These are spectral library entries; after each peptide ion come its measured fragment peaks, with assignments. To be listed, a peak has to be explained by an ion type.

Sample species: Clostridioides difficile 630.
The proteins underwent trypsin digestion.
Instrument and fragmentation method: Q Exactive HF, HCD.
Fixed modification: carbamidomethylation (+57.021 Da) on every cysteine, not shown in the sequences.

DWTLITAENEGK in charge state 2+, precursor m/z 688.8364
102.0559 4 Imm-E
129.1028 32 y1-18
130.0863 6 y1-17
147.1137 8 y1
159.0919 6 Imm-W
187.1069 8 y2-17
187.1442 32 internal TL-28
197.1289 5 internal TL-18
204.1347 19 y2
215.1391 34 internal TL
244.0942 5 internal EN
274.1188 70 a2
284.1021 19 b2-18
302.1135 66 b2
315.1680 9 y3-18
333.1803 8 y3
385.1493 59 b3-18
403.1613 43 b3
447.2200 31 y4
498.2408 28 b4-18
516.2421 4 b4
576.2632 18 y5
647.3005 44 y6
748.3486 100 y7
843.4282 5 y8-18
861.4348 75 y8
974.5129 40 y9
1075.5623 41 y10
Assignment confidence: 99%

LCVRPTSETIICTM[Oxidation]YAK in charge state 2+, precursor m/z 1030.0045
129.1027 13 y1-18
130.0862 6 y1-17
136.0757 3 Imm-Y
147.1129 11 y1
218.1491 10 y2
274.1211 7 b2
381.2114 12 y3
464.2512 3 y4-64
522.7595 4 b9^2
528.2512 3 y4
529.2927 7 b4
570.3049 2 b10-18^2
579.3038 4 b10^2
629.3027 3 y5
635.8421 2 b11^2
715.8581 2 b12^2
725.3287 3 y6-64
789.3224 6 y6
838.4061 3 y7-64
998.0066 100 parent-64^2
1020.9971 3 parent-18^2
1044.5167 7 b9
1129.6029 6 a10
1157.6013 19 b10
1242.6862 11 a11
1270.6781 25 b11
1430.7062 4 b12
1466.7091 2 y13-64
1531.7434 6 b13
1777.8577 2 b15-64
Assignment confidence: 99%